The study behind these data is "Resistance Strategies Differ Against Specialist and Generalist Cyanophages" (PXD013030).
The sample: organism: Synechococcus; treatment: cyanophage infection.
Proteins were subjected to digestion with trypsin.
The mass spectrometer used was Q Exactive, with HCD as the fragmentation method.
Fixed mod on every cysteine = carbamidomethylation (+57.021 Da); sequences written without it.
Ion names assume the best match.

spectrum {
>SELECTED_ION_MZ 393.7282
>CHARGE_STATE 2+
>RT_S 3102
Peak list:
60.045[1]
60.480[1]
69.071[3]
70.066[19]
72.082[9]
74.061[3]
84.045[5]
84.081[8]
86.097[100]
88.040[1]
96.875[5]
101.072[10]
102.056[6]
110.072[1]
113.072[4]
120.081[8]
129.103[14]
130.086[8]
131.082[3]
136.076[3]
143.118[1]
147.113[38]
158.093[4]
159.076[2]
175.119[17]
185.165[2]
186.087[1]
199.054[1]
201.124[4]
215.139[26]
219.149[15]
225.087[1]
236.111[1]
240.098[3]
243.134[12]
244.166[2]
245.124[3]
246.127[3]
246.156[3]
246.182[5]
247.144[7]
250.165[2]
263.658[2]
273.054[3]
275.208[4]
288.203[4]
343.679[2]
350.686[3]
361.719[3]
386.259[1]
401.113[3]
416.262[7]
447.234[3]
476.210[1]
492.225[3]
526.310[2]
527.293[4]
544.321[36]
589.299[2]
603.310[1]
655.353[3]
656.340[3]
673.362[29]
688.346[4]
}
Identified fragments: 175.119 -> y1 +R, 288.203 -> y2 +I, 416.262 -> y4 +AG, 544.321 -> y5 +Q, 673.362 -> y6 +E, 243.134 -> b2 +IE, 158.093 -> y1-17, 527.293 -> y5-17, 655.353 -> y6-18, 656.340 -> y6-17, 215.139 -> a2, 84.045 -> immonium E-18, 86.097 -> immonium L/I, 101.072 -> immonium Q, 102.056 -> immonium E
Best candidate: IEQAGIR (confidence 98%)
Modified residues: none | Molecular formula: C33H59N11O11 | Calculated mass: 785.4396 Da | Explained intensity: 54% | Bond coverage: 5 of 6 | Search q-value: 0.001 | Measured neutral mass: 785.442 Da